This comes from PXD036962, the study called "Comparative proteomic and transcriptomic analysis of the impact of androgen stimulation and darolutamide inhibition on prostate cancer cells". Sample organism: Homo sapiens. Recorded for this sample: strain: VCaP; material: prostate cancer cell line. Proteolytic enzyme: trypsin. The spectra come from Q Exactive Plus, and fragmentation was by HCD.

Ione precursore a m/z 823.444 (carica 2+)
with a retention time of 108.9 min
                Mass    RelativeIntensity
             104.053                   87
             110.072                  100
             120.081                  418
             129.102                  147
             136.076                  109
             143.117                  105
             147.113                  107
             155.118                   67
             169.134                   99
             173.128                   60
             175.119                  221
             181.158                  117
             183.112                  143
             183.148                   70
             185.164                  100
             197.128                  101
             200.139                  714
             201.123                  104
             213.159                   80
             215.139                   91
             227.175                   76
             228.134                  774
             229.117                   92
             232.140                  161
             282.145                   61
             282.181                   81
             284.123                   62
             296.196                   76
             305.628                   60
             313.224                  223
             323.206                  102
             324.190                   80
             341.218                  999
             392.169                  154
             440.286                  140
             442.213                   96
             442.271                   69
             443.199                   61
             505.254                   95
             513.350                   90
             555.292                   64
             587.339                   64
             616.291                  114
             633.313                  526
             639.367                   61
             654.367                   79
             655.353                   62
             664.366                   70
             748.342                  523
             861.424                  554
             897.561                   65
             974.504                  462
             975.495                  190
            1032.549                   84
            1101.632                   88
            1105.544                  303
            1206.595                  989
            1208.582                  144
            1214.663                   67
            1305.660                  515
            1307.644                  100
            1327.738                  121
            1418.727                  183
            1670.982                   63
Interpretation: NLLVTMLIDQLC[Carbamidomethyl]GR (99%)
Modified residues: carbamidomethylation on C12; Calculated mass: 1644.8691 Da; Bond coverage: 12 of 13; Protein: Acetyl-CoA carboxylase 1 (ACACA, Q13085); Stretches of unproven order: N1-L2
Annotated peaks: imm(M) at 104.053, internal-VT-CO at 173.128, y(1) at 175.119, internal-VT-H2O at 183.112, internal-LV-CO at 185.164, a(2) at 200.139, internal-VT at 201.123, internal-LV at 213.159, internal-LL at 227.175, b(2) at 228.134, internal-ID at 229.117, y(2) at 232.140, a(3) at 313.224, b(3)-H2O at 323.206, b(3)-NH3 at 324.190, b(3) at 341.218, y(3) at 392.169, b(4) at 440.286, y(4) at 505.254, y(5)-NH3 at 616.291, y(5) at 633.313, b(6)-H2O at 654.367, b(6)-NH3 at 655.353, y(6) at 748.342, y(7) at 861.424, y(8) at 974.504, y(9) at 1105.544, y(10) at 1206.595, y(11) at 1305.660